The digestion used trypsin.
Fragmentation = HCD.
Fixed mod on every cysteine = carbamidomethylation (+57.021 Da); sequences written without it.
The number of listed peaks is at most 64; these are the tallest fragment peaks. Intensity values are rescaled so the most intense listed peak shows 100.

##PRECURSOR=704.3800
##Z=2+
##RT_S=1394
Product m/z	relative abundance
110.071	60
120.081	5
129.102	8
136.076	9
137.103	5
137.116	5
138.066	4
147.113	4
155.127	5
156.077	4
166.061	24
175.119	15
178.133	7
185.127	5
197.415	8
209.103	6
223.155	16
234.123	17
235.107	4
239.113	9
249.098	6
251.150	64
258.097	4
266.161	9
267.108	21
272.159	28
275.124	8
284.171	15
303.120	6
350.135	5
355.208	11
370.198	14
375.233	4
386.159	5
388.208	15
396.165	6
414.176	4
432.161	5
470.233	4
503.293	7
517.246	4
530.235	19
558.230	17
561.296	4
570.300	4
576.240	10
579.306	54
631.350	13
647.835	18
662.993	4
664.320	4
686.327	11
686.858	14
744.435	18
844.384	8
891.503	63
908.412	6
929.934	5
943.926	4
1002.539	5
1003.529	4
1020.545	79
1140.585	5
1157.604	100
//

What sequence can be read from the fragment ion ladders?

The precursor appears at m/z 704.3800 with charge 2+; its neutral mass is 1406.745 Da.

The y ions, taken from the C-terminus, build up from water plus a proton (19.018):
y1 175.119: +156.101 = R
y3 375.233: +200.114 = maybe L/I + S, or T + V; order not shown
y4 503.293: +128.060 = Q
y5 631.350: +128.057 = Q
y6 744.435: +113.085 = L/I
y7 891.503: +147.068 = F
y8 1020.545: +129.042 = E
y9 1157.604: +137.059 = H
Taking the last y ion from MH+ leaves 250.15 = maybe H + L/I; order not shown

Reading from the N-terminal end, the b series starts at a proton (1.007):
b2 251.150: +250.143 = maybe H + L/I; order not shown
b3 388.208: +137.058 = H
b4 517.246: +129.038 = E
b5 664.320: +147.074 = F

Partial sequence: <gap 250.143>HEFLQQ<gap 200.114>R. Read L as L or I.

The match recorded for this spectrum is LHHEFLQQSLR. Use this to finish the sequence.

LH accounts for the 250.143 gap (calc. 250.143).
SL accounts for the 200.114 gap (calc. 200.116).
Total: 1406.742 Da calculated, 1406.745 Da from the precursor.

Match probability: 99%
Fragment annotation: y1 175.119, y3 375.233, y4 503.293, y5 631.350, y6 744.435, y7 891.503, y8 1020.545, y9 1157.604, y9²⁺ 579.306, y10²⁺ 647.835, b2 251.150, b3 388.208, b4 517.246, b5 664.320, y8-H2O 1002.539, y9-NH3 1140.585, y9-H2O²⁺ 570.300, b3-H2O 370.198, a2 223.155, int. HE-CO 239.113, int. HE-H2O 249.098, int. HE 267.108, int. HH 275.124, int. HEF-H2O 396.165, int. HEF 414.176, H immonium 110.071, F immonium 120.081